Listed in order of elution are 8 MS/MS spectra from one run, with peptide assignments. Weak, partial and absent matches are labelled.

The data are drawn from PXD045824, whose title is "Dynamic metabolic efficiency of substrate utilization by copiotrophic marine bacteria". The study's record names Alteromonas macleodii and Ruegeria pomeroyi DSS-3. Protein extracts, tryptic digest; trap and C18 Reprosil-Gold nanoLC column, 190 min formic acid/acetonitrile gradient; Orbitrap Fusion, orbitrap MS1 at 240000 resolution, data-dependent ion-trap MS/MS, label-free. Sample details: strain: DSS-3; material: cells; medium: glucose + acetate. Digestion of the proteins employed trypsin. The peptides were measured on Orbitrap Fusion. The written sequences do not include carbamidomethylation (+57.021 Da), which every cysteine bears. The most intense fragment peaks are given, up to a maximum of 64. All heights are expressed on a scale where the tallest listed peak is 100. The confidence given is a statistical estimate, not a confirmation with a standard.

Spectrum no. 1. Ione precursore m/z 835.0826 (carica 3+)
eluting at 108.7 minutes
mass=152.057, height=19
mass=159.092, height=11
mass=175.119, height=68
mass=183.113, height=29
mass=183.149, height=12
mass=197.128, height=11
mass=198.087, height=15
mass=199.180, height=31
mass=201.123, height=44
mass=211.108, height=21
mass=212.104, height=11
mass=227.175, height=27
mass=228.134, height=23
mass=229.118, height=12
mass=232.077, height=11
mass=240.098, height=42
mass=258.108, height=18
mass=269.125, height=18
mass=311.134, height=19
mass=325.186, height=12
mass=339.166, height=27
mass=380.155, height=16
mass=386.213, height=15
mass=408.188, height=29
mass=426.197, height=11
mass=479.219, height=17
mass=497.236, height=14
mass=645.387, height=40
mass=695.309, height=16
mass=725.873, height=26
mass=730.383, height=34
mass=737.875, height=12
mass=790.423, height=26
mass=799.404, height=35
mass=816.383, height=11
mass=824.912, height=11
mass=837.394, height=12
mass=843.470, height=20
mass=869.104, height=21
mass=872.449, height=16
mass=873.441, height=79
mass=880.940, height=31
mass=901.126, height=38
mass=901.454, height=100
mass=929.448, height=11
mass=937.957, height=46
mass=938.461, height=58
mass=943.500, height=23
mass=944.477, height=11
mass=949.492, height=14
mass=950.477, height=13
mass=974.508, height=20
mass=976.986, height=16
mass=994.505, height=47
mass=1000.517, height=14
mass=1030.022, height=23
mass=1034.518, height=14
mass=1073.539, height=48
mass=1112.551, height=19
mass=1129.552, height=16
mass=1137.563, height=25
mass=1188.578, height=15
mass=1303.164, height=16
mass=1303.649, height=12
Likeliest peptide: EVQSALNYFGYNVGTVDGSLGRR as its M+1 isotope
Posterior probability: 90%
Next best: none in contention
Peaks accounted for: 175.119 = y1, 201.123 = a2, 211.108 = b2-H2O, 229.118 = b2, 339.166 = b3-H2O, 426.197 = b4-H2O, 497.236 = b5-H2O, 725.873 = y14++, 799.404 = y15++, 880.940 = y16++, 929.448 = y17-NH3++, 937.957 = y17++, 938.461 = y17++ M+1, 943.500 = y9-NH3, 994.505 = y18++, 1000.517 = y10-NH3, 1030.022 = y19++, 1073.539 = y20++, 1137.563 = y21++

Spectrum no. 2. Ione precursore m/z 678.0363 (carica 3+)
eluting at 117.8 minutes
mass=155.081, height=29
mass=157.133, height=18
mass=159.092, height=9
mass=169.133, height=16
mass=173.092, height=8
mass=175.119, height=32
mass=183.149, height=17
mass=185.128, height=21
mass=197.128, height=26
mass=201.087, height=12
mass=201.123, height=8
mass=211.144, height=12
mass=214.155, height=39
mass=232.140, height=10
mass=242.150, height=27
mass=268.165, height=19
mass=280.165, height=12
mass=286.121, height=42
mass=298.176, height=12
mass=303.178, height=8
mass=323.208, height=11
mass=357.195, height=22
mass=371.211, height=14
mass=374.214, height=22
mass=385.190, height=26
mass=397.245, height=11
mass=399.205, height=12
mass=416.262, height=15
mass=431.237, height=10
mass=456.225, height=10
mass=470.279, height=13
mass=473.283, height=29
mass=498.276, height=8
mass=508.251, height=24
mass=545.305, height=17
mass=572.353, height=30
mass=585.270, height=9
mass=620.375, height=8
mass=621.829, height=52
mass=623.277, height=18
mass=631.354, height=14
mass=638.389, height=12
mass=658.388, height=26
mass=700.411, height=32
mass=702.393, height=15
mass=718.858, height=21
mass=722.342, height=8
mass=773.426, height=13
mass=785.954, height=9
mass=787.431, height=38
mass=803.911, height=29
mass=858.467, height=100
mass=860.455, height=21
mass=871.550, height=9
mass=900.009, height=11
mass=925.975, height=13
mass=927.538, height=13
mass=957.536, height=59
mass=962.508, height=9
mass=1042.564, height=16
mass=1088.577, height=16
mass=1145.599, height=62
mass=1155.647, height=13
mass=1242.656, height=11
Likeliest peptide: ALM[Oxidation]LGLPSQSELAASLQQR as its M+3 isotope
Posterior probability: 80%
Next best: none in contention
Peaks accounted for: 157.133 = a2, 175.119 = y1, 185.128 = b2, 268.165 = b3-CH4SO, 303.178 = y2, 431.237 = y3, 631.354 = y5, 702.393 = y6, 773.426 = y7

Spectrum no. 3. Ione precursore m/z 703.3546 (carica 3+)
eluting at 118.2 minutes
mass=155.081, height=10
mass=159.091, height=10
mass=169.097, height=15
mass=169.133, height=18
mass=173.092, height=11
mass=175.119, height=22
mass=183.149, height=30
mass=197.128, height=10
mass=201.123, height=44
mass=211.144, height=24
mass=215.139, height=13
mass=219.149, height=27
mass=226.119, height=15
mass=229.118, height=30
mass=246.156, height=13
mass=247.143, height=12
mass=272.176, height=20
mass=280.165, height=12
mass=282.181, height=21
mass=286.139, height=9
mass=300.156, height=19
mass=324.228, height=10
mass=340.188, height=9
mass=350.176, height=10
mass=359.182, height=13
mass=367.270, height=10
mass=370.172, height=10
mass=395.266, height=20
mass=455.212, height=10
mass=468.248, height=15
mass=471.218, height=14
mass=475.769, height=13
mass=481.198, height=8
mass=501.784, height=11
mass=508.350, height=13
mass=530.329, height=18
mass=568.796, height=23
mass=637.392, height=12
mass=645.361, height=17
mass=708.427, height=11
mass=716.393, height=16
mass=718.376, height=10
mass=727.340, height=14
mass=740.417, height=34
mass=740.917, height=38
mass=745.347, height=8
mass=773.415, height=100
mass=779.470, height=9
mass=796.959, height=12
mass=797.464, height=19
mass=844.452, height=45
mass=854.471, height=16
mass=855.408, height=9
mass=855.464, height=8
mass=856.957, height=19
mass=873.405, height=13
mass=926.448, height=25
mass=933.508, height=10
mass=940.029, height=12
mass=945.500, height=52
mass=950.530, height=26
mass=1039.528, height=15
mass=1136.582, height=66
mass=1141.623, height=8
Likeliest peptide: VFTGSD[Dehydrated]GVQVPLEDTISSFK
Posterior probability: 25%
Next best: VFT[Dehydrated]GSDGVQVPLEDTISSFK (10%)
Too few site-determining ions to place the modification firmly.
Peaks accounted for, taking the likeliest candidate: 219.149 = a2, 247.143 = b2, 455.212 = y8-NH3++, 468.248 = y4, 568.796 = y10++, 727.340 = b8-H2O, 745.347 = b8, 855.408 = b9-H2O, 873.405 = b9, 926.448 = y8, 1039.528 = y9, 1136.582 = y10

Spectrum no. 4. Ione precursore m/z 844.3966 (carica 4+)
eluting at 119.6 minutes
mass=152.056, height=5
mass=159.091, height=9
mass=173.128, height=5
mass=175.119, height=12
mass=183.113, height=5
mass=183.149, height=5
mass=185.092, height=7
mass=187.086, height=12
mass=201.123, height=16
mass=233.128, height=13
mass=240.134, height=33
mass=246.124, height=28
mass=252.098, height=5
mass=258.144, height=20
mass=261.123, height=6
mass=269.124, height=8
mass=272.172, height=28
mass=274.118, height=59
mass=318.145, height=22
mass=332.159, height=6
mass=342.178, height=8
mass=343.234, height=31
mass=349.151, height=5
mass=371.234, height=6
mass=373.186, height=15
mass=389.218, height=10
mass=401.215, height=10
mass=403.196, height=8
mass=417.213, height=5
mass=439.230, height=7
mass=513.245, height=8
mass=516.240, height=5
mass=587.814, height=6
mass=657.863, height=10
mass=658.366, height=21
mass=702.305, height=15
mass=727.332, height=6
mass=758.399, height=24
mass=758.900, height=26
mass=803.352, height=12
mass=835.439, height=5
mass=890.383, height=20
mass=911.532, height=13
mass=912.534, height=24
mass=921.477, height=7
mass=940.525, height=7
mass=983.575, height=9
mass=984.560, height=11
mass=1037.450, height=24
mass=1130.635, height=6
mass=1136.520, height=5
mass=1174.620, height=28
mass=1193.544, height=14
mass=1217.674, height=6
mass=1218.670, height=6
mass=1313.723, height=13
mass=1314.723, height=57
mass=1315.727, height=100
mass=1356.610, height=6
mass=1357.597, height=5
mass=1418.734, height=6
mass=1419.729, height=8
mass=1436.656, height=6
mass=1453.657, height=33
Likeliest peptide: SWVASANSANHPFPLN[Deamidated]NLPYGVFSTGEDEPR
Posterior probability: 20%
Next best: SWVASAN[Deamidated]SANHPFPLNNLPYGVFSTGEDEPR (20%); SWVASANSAN[Deamidated]HPFPLNNLPYGVFSTGEDEPR (20%); SWVASANSANHPFPLNN[Deamidated]LPYGVFSTGEDEPR (20%)
Too few site-determining ions to place the modification firmly.
Peaks accounted for, taking the likeliest candidate: 159.091 = Imm-W, 175.119 = y1, 240.134 = int. VAS-H2O, 246.124 = a2, 258.144 = int. VAS, 272.172 = y2, 274.118 = b2, 318.145 = int. PYG, 342.178 = int. PFP, 373.186 = b3, 401.215 = y3, 417.213 = int. PYGV, 513.245 = b5-H2O, 516.240 = y4, 702.305 = y6, 727.332 = y13++, 803.352 = y7, 890.383 = y8, 1037.450 = y9, 1136.520 = y10, 1193.544 = y11, 1356.610 = y12, 1453.657 = y13

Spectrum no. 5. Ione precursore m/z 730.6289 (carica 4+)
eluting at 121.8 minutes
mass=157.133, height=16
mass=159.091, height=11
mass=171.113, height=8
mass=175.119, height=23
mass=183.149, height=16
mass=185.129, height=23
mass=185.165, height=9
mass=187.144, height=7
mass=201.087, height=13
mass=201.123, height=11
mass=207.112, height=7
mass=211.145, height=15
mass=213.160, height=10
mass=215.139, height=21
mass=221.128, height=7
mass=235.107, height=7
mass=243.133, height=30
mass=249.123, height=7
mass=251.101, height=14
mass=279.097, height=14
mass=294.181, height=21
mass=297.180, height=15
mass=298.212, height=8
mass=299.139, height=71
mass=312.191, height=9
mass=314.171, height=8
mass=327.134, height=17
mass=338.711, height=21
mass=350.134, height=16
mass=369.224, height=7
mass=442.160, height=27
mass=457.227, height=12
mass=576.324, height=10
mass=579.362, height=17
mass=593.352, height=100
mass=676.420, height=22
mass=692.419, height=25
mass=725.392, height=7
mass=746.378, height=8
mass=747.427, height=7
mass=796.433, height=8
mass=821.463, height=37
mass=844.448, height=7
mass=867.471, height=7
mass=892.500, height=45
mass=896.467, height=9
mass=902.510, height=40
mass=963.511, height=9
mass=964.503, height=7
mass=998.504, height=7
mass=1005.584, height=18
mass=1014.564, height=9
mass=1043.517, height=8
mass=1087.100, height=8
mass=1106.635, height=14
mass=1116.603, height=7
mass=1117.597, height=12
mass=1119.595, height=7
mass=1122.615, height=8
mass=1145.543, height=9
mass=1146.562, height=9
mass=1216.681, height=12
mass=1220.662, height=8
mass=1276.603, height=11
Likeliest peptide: YYDYAASVGRPLDMPLTLAEVPAHLR as its M+1 isotope
Posterior probability: 90%
Next best: none in contention
Peaks accounted for: 175.119 = y1, 294.181 = int. PLT-H2O, 297.180 = y5++, 299.139 = a2, 312.191 = int. PLT, 314.171 = int. LAE, 327.134 = b2, 350.134 = int. DYA, 442.160 = b3, 576.324 = y5-NH3, 593.352 = y5, 692.419 = y6, 821.463 = y7, 892.500 = y8, 1005.584 = y9, 1106.635 = y10

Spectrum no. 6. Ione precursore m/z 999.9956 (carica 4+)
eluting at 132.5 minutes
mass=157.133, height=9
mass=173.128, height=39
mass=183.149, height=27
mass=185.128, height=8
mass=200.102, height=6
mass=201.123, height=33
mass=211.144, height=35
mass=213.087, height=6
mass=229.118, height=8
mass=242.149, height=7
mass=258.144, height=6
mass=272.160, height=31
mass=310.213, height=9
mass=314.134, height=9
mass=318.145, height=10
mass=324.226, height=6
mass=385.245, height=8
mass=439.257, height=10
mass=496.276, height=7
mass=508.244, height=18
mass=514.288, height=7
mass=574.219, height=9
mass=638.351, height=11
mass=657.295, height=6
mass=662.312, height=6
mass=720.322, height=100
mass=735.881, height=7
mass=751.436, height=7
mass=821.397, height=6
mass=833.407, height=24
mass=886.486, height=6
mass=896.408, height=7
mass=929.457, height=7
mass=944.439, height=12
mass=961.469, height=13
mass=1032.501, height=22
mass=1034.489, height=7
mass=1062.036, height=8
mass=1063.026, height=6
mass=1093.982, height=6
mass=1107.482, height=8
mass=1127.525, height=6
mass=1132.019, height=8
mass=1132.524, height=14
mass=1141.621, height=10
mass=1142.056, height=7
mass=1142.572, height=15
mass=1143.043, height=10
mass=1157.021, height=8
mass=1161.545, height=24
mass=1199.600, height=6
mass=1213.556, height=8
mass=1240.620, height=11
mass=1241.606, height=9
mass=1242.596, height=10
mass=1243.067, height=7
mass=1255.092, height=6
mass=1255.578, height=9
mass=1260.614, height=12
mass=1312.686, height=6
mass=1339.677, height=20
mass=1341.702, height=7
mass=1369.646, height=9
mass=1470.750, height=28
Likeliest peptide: GVVAEDDVREGLVPIIAPVGFMDHAVAEN[Deamidated]VYAGNAMNR
Posterior probability: 30%
Next best: GVVAEDDVREGLVPIIAPVGFMDHAVAENVYAGNAMNR as its M+1 isotope (25%)
Either deamidation, or the instrument picked a heavier isotope.
Peaks accounted for, taking the likeliest candidate: 662.312 = y6, 896.408 = y8, 1127.525 = b11, 1132.524 = y21++, 1240.620 = b12, 1339.677 = b13

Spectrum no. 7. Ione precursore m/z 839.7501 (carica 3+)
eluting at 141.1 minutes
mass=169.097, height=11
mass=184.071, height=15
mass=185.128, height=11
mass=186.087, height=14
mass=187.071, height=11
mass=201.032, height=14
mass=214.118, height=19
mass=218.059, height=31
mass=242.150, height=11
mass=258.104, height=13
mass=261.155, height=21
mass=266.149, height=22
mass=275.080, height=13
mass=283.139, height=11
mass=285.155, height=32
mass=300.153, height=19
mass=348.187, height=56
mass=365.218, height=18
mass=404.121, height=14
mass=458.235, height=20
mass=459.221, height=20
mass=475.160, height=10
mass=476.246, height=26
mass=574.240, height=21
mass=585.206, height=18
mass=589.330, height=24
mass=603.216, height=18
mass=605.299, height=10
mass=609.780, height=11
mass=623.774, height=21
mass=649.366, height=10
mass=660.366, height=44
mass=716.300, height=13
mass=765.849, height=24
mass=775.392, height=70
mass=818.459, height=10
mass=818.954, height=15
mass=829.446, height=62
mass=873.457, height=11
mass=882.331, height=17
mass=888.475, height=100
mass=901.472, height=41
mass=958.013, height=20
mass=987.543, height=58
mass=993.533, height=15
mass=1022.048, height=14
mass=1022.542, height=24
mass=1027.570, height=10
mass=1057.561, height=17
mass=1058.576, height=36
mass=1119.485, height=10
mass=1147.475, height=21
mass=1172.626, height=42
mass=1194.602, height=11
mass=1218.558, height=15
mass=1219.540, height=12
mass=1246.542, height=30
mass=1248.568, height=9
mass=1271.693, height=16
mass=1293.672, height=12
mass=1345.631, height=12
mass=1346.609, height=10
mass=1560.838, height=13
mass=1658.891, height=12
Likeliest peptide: unassigned

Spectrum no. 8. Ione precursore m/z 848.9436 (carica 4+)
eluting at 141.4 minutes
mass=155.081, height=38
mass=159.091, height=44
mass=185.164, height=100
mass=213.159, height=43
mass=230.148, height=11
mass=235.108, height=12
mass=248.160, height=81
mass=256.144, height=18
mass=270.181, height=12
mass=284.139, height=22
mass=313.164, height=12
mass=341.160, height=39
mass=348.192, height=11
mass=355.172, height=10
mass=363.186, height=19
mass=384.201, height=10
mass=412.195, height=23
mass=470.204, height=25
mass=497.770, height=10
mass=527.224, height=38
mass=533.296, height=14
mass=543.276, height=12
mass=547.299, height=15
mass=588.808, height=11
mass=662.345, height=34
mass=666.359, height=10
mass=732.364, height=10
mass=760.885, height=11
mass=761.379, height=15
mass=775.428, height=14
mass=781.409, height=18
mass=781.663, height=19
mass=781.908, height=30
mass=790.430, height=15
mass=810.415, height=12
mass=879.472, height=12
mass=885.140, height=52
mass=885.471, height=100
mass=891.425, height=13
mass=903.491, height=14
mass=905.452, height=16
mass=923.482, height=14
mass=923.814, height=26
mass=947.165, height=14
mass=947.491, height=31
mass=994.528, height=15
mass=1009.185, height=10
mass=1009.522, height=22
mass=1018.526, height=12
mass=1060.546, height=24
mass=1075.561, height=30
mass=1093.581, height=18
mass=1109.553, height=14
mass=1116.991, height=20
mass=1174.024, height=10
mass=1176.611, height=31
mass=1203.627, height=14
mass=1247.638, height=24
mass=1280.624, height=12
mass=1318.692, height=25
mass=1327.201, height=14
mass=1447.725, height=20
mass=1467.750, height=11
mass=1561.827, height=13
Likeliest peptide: IVGPWADPSIRPDLSQVIEAATGLDKEAVDTK as its M+1 isotope
Posterior probability: 50%
Next best: IVGPWADPSIR[Deamidated]PDLSQVIEAATGLDKEAVDTK (15%); IVGPWADPSIRPDLSQ[Deamidated]VIEAATGLDKEAVDTK (15%)
Peaks accounted for, taking the likeliest candidate: 155.081 = int. GP, 159.091 = Imm-W, 185.164 = a2, 213.159 = b2, 230.148 = y2-H2O, 248.160 = y2, 256.144 = int. PW-CO, 270.181 = b3, 284.139 = int. PW, 341.160 = int. GPW, 363.186 = y3, 412.195 = int. GPWA, 470.204 = int. PWAD, 533.296 = y5, 588.808 = y11++, 666.359 = int. PSIRPD, 781.409 = y29++++, 781.663 = y29++++ M+1, 781.908 = y29++++ M+2, 790.430 = y7, 885.140 = y25+++, 885.471 = y17-H2O++, 905.452 = y8, 923.482 = y26+++, 923.814 = y26+++ M+1, 947.165 = y27+++, 947.491 = y27+++ M+1, 994.528 = y19++, 1009.185 = y28+++, 1009.522 = y28+++ M+1, 1018.526 = y9, 1060.546 = y30+++, 1075.561 = y10, 1093.581 = y31+++, 1176.611 = y11, 1247.638 = y12, 1318.692 = y13, 1327.201 = y25++, 1447.725 = y14